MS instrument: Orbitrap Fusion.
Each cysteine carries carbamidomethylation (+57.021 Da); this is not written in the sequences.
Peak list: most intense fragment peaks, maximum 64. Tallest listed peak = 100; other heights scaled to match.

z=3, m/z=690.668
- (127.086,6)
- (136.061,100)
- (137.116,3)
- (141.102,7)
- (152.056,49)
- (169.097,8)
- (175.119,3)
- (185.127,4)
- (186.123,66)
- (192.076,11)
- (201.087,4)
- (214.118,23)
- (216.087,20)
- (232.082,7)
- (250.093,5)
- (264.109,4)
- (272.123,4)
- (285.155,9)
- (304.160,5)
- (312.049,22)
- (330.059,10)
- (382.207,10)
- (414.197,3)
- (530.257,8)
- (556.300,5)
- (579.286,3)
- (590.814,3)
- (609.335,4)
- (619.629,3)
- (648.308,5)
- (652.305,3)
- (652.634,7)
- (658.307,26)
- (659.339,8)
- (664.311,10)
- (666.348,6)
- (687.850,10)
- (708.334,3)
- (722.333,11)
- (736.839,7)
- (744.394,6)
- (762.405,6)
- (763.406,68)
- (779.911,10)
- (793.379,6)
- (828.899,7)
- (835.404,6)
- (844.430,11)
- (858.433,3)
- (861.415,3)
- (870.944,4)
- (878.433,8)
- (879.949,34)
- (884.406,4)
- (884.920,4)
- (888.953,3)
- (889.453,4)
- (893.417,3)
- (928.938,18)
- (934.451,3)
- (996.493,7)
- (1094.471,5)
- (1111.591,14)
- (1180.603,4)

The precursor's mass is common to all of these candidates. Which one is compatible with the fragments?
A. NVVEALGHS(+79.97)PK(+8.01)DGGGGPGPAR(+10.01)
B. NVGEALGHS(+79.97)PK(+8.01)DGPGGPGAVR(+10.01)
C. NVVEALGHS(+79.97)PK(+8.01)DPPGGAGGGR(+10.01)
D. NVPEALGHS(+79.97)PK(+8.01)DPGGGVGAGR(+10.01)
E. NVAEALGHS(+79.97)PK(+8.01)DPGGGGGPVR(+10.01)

E
The counts of b and y ions that match are 3 for A, 3 for B, 3 for C, 3 for D and 17 for E.

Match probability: 99%
Annotated peaks: y9 763.406, a2 186.123, y19-H3PO4++ 879.949, b2 214.118, y19++ 928.938, y12 1111.591, b14-H2O++ 722.333, y18-H3PO4++ 844.430, y15-H3PO4++ 687.850, y9++ 382.207, y17-H3PO4++ 779.911, b3 285.155, y10 878.433, y14-H3PO4++ 659.339, y15++ 736.839, y17++ 828.899, y16-H3PO4++ 744.394, y8 666.348, y16++ 793.379, y12++ 556.300, y1 185.127, y7 609.335, AEA internal 272.123, AE internal 201.087, y18++ 893.417, y19+++ 619.629, b4 414.197, y13-H3PO4++ 590.814, b9-H3PO4 861.415, y14++ 708.334